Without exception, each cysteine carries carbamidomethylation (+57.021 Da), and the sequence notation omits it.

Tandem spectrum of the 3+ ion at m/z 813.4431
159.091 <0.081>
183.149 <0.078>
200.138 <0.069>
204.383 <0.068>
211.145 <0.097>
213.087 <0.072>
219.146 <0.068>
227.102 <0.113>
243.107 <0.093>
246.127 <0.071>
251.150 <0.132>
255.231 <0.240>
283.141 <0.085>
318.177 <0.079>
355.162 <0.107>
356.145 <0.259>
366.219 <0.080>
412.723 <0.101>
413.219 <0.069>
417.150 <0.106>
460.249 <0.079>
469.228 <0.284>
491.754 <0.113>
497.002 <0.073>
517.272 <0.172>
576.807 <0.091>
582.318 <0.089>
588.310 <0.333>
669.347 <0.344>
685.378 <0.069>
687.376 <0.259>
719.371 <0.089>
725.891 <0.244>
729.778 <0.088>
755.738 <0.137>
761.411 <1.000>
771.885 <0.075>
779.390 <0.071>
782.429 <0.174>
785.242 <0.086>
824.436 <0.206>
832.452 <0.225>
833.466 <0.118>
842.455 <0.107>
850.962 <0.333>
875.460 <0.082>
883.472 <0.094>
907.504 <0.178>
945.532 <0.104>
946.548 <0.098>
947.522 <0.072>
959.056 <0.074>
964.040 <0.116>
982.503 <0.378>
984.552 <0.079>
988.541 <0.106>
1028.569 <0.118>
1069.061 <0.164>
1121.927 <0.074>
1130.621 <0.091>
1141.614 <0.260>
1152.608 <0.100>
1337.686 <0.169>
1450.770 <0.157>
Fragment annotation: {"318.177": "y3 +GNK", "460.249": "y5 +AA", "517.272": "y6 +G", "588.310": "y7 +A", "687.376": "y8 +V", "824.436": "y9 +H", "412.723": "y9²⁺", "982.503": "y11 +SA", "491.754": "y11²⁺", "1152.608": "y13 +GI", "576.807": "y13²⁺", "1337.686": "y15 +GQ", "669.347": "y15²⁺", "1450.770": "y16 +I", "725.891": "y16²⁺", "782.429": "y17²⁺ +L", "850.962": "y18²⁺ +H", "907.504": "y19²⁺ +I", "964.040": "y20²⁺ +I", "1028.569": "y21²⁺ +E", "1141.614": "y23²⁺ +PQ[+0.9840]", "761.411": "y23³⁺", "875.460": "b8", "988.541": "b9 +L", "842.455": "y18-NH3²⁺", "227.102": "internal-PQ[+0.9840]", "243.107": "internal-GQG", "251.150": "internal-IH", "356.145": "internal-PQ[+0.9840]E", "469.228": "internal-PQ[+0.9840]EI", "719.371": "internal-PQ[+0.9840]EIIH"}
Candidate: GVPQ[+0.9840]EIIHLIGQGISAHVAGAAGNK
Chance of being right: 0.95
Modifications: deamidation on Q4
Calculated mass: 2437.3078 Da
Precursor error: -0.1 ppm
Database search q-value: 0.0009
Observed mass: 2437.307 Da
Residues the ladder does not order: G1-V2, P3-Q4, G11-Q12, G13-I14, S15-A16, G23-K25

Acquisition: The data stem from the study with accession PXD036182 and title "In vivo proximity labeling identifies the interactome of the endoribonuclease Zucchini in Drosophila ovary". Source species: Drosophila melanogaster. The sample: material: ovary; extract: streptavidin-enriched biotinylated peptides. The sample was digested using trypsin. Instrument: Orbitrap Eclipse, HCD.